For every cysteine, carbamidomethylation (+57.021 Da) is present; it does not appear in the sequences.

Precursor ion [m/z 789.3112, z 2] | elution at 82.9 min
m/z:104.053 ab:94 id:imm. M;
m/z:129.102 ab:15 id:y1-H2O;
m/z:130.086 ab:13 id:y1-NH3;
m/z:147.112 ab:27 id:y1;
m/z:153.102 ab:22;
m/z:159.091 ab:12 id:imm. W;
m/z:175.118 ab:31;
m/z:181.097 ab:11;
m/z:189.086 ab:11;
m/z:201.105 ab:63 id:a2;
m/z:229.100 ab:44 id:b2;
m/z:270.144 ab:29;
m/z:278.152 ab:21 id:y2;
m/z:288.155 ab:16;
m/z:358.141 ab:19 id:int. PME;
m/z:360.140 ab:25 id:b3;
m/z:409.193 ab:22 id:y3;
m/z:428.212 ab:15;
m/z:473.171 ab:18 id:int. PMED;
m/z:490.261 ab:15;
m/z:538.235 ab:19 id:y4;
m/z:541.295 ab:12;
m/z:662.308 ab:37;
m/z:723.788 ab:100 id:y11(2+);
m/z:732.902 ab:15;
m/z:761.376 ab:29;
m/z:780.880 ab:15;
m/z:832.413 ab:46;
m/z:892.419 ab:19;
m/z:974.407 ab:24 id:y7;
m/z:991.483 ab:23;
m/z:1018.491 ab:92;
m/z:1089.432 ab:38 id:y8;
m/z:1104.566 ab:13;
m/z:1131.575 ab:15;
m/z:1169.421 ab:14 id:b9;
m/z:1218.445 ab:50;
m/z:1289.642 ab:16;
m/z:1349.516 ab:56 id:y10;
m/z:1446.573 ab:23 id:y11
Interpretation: MPMEDSYWEMMK
Confidence: 99%
Explained intensity: 55%
Cleavages seen: 9 of 11
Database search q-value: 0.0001
Measured neutral mass: 1576.608 Da
Stretches of unproven order: S6-W8
Another precursor seems to contribute: TSVASIWAVGDVTDR (2+), giving 175.118 -> y1, 189.086 -> b2, 288.155 -> b3, 490.261 -> y4, 662.308 -> y6, 761.376 -> y7, 832.413 -> y8, 1018.491 -> y9, 1131.575 -> y10, 1289.642 -> y12

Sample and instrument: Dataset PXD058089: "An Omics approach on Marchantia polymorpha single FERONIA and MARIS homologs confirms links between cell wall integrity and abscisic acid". The sample was sourced from Marchantia polymorpha. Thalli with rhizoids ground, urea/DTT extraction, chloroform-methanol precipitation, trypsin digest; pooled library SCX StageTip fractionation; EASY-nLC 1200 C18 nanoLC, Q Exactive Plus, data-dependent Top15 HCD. Experimental condition: run type: fraction series; material: thallus with rhizoids; pooled conditions: Tak-1, Tak-2, Mpfer-1, Mpmri-1; extract: strong cation exchange fractionation; fraction: SCX fraction 7. Proteins were cut into peptides with trypsin. Instrument: Q Exactive Plus; fragmentation: HCD.